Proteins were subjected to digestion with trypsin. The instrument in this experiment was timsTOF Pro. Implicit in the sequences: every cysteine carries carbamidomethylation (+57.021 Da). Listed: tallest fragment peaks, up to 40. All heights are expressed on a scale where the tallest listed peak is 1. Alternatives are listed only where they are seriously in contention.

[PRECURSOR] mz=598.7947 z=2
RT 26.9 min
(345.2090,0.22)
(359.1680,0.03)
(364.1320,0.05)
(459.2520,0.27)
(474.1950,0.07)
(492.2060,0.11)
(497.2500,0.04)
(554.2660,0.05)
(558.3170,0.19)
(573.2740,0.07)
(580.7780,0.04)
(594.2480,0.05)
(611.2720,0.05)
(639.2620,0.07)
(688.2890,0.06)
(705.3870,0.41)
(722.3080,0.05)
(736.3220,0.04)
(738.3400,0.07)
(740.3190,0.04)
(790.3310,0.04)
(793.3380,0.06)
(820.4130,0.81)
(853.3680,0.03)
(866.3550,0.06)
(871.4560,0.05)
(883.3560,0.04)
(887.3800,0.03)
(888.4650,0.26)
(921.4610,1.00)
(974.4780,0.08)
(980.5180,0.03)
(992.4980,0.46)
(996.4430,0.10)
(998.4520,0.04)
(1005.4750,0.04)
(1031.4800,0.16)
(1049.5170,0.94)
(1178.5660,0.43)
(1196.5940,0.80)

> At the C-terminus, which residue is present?
Lysine, symbol K.

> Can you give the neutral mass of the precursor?
That works out to 1195.575 Da: (m/z − 1.00728) × 2.

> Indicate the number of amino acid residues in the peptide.
Length: 11 residues.

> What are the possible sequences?
FGATDFVNPTK - 99%

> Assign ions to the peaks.
y3 at 345.2090 | b4-H2O at 359.1680 | y4 at 459.2520 | b5-H2O at 474.1950 | b5 at 492.2060 | y5 at 558.3170 | y6 at 705.3870 | b7 at 738.3400 | y7 at 820.4130 | y8 at 921.4610 | y9-H2O at 974.4780 | y9 at 992.4980 | y10 at 1049.5170
Likely co-fragmented peptide: HDEISTGFIGYEDGPR, 3+, precursor 598.27. Ions: y6 at 736.3220 | b7 at 740.3190 | y7 at 793.3380 | b8 at 887.3800